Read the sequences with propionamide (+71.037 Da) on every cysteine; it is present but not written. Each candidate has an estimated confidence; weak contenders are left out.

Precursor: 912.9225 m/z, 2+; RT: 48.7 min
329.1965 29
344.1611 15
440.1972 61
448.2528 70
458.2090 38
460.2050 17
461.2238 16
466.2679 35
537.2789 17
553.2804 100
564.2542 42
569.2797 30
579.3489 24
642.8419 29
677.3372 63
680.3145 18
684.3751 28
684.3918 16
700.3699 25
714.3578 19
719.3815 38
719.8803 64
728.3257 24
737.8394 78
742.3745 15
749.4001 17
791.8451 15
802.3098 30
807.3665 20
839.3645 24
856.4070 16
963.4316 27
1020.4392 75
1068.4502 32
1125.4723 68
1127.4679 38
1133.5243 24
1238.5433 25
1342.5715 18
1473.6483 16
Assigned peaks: 839.3645 y7; 1068.4502 y10; 1125.4723 y11; 1238.5433 y12; 700.3699 b6; 569.2797 b5-H2O
Interpretation: [+27.9949]-GCITIIGGGDTATCCAK
Est. probability: 15%
Other contenders: GCIT[+27.9949]IIGGGDTATCCAK 15%
The site of the modification is ambiguous.
Observed mass: 1823.830 Da

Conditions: Sample: Homo sapiens. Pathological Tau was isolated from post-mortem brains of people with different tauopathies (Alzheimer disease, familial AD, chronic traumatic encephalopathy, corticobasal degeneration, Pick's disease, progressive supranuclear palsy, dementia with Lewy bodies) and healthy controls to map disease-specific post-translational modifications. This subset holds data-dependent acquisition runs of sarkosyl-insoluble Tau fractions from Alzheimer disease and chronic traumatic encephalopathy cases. Sample conditions: material: cerebral cortex; clinical group: Alzheimer disease; extract: sarkosyl-insoluble fraction. Protease used: trypsin. The peptides were measured on timsTOF Pro.